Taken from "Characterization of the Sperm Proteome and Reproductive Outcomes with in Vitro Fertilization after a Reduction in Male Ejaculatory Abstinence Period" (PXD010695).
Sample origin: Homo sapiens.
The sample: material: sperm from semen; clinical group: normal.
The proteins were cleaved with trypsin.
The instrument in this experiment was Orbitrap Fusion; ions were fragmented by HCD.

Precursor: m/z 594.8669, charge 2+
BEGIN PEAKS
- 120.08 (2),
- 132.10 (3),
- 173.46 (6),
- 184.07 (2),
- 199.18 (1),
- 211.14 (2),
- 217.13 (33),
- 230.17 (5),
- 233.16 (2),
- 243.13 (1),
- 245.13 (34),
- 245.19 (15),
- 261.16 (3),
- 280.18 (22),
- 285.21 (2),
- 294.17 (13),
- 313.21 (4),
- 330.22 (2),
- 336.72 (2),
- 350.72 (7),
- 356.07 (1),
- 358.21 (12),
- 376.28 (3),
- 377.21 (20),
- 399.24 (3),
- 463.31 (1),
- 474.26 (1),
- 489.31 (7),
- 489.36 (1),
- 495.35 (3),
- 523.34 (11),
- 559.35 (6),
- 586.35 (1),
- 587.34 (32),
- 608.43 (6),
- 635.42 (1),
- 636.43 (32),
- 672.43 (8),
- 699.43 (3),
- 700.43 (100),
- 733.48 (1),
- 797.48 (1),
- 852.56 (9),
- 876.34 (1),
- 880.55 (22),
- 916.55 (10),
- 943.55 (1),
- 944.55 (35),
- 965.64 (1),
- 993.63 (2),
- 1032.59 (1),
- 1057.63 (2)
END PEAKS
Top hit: [TMT6plex]-M[Oxidation]PIIPFLL (99%)
Modifications: a TMT 6/10/11-plex tag on the N-terminus and oxidation on M1
Molecular formula: C56[13C]4H98N9[15N]O12S
Monoisotopic mass: 1187.7191 Da
Mass error: +0.1 ppm
Matched intensity: 80%
Cleavages seen: 7 of 7
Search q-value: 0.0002
Protein's organism: Homo sapiens
Measured neutral mass: 1187.719 Da
Order not shown by the fragments: none
Fragment annotation: 120.08 -> imm F | 132.10 -> y1 | 211.14 -> int. PI | 217.13 -> int. PF-CO | 230.17 -> whole tag | 233.16 -> int. FL-CO | 245.13 -> int. PF | 245.19 -> y2 | 261.16 -> int. FL | 358.21 -> int. IPF | 377.21 -> b1 | 474.26 -> b2 | 489.31 -> y4 | 523.34 -> b3-CH4SO | 559.35 -> a3 | 586.35 -> prec-NH3(2+) | 587.34 -> b3 | 636.43 -> b4-CH4SO | 672.43 -> a4 | 700.43 -> b4 | 733.48 -> b5-CH4SO | 797.48 -> b5 | 880.55 -> b6-CH4SO | 916.55 -> a6 | 944.55 -> b6 | 993.63 -> b7-CH4SO | 1057.63 -> b7